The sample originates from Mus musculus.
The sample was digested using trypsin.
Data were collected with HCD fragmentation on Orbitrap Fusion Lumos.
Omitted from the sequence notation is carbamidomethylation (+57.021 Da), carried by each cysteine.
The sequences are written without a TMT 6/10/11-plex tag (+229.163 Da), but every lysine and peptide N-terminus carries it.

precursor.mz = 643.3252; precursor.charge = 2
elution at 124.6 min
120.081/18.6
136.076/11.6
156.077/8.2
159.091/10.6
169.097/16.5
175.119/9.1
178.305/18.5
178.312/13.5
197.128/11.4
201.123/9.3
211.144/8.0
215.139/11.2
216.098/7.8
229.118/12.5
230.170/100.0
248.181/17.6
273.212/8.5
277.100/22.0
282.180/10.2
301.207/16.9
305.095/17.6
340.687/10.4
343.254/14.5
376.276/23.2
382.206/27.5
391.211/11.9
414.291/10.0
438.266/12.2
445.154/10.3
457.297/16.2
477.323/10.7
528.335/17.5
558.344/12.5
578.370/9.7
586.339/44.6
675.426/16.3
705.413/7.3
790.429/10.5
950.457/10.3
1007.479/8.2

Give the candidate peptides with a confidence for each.
#1 GGLEFGCGLF [0.99]

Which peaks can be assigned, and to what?
intact tag (230.170); b4 (586.339); imm. F (120.081); b3 (457.297); a4 (558.344); b6 (790.429); b7 (950.457); b8 (1007.479)